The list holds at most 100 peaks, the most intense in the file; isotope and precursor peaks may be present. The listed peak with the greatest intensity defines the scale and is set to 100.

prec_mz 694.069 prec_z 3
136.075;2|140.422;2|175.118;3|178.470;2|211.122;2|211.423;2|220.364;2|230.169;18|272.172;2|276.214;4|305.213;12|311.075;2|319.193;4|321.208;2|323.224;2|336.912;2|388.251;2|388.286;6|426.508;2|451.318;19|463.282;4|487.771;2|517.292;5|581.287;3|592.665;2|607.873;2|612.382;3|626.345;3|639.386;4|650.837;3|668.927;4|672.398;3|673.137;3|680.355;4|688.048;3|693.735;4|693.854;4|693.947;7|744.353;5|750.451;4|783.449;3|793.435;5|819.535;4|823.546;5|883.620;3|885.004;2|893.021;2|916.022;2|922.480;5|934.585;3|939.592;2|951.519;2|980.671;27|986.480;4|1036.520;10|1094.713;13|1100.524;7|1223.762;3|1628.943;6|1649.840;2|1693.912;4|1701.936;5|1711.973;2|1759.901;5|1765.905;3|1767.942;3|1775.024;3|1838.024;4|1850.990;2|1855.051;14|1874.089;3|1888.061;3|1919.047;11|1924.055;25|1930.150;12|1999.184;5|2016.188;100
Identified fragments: 451.32 (y_1 +K[+304.2071]) | 883.62 (y_2 +K[+304.2071]) | 980.67 (y_3 +P) | 1094.71 (y_4 +N) | 1223.76 (y_5 +E) | 612.38 (y_5++) | 668.93 (y_6++ +L) | 750.45 (y_7++ +Y) | 1628.94 (y_8 +E) | 581.29 (b_2 +[+304.2071]-M[+15.9949]E) | 744.35 (b_3 +Y) | 986.48 (b_5 +LE) | 1100.52 (b_6 +N) | 517.29 (b_2-CH4SO) | 680.36 (b_3-CH4SO) | 793.44 (b_4-CH4SO) | 922.48 (b_5-CH4SO) | 1036.52 (b_6-CH4SO) | 136.08 (Imm-Y) | 305.21 (whole tag)
Candidates, best first:
#1 [+304.2071]-M[+15.9949]EYLENPK[+304.2071]K[+304.2071], 99%
PTMs: a TMTpro tag on the N-terminus, oxidation on M1, a TMTpro tag on K8 and a TMTpro tag on K9
Molecular formula: C75[13C]21H157N15[15N]6O26S
Calculated mass: 2079.1856 Da
Backbone bonds with an ion: 8 of 8
Neutral mass: 2079.185 Da
Cleavage: one end was not made by the enzyme
Order not shown by the fragments: none

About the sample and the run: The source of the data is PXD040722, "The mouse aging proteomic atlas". The specimen is from Mus musculus. Conditions of this sample: strain: C57BL/6J; genotype: wild type; mixed in run: ages 6, 15, 24 and 30 months. Digestion enzyme: trypsin. Recorded on Orbitrap Fusion Lumos.